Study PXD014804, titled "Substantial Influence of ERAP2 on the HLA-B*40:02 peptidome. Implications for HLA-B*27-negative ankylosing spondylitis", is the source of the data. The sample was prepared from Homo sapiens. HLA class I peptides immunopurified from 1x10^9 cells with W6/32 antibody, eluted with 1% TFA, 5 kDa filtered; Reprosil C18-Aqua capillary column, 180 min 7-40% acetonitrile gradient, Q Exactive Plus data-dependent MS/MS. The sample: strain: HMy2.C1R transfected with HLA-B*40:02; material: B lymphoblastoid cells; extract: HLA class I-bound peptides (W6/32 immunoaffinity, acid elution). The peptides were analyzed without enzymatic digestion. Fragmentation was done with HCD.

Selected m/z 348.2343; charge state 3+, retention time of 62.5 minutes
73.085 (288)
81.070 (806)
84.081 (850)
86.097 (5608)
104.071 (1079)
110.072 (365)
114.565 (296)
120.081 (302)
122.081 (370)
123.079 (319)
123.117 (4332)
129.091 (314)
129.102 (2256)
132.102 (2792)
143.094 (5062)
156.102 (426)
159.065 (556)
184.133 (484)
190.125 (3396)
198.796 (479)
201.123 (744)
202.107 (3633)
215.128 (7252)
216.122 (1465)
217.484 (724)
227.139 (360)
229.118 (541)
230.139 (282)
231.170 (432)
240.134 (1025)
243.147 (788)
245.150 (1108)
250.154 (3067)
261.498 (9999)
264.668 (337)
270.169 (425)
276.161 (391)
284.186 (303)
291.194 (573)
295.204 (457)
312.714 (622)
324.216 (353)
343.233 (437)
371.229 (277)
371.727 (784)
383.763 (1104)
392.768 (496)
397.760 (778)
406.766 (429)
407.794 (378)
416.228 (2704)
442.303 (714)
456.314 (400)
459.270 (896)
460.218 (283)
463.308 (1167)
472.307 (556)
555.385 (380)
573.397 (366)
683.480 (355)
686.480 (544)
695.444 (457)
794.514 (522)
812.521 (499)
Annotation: 84.08 Imm-K-NH3 | 86.10 Imm-L/I | 132.10 y1 | 201.12 a2 | 227.14 b4-NH3²⁺ | 229.12 b2 | 231.17 y2 | 343.23 internal-KLT | 371.23 internal-EKL | 397.76 b7-H2O²⁺ | 406.77 b7²⁺ | 407.79 y7²⁺ | 442.30 internal-TKLV | 463.31 y8-H2O²⁺ | 472.31 y8²⁺ | 555.39 y5-H2O | 573.40 y5 | 686.48 y6 | 794.51 b7-H2O | 812.52 b7
Call: VEKLTKLVL
Posterior probability: 95%
Chemical formula: C49H91N11O13 | Theoretical neutral mass: 1041.6798 Da | Backbone bonds with an ion: 6 of 8 | From protein: Exocyst complex component 2 (EXOC2, Q96KP1) | Organism: Homo sapiens